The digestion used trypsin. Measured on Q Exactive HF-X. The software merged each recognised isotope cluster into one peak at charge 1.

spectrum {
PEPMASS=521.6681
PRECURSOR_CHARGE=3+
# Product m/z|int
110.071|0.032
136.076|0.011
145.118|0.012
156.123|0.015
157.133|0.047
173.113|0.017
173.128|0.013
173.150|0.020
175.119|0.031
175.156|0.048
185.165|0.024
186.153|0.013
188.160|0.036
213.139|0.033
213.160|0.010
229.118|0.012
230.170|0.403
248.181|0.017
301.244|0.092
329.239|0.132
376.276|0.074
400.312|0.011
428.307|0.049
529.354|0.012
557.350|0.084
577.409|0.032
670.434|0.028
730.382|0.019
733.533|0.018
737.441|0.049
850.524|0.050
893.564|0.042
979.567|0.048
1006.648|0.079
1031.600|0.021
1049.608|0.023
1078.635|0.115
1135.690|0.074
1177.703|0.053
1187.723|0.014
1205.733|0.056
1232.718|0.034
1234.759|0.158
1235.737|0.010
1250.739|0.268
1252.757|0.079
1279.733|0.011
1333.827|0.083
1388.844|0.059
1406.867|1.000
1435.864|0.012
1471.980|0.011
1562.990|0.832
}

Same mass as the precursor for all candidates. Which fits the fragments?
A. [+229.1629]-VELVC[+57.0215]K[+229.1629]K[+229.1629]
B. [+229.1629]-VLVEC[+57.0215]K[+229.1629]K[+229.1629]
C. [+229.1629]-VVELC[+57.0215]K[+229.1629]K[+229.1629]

Best fit: C
Matched fragment ions of the b and y series: 7 for A, 7 for B and 11 for C.

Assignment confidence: 0.99
Peaks accounted for: 230.170: intact tag; 301.244: a1; 329.239: b1; 376.276: y1; 400.312: a2; 428.307: b2; 529.354: a3; 557.350: b3; 670.434: b4; 733.533: y2; 893.564: y3; 1006.648: y4; 1135.690: y5; 1187.723: b6; 1234.759: y6; 1562.990: p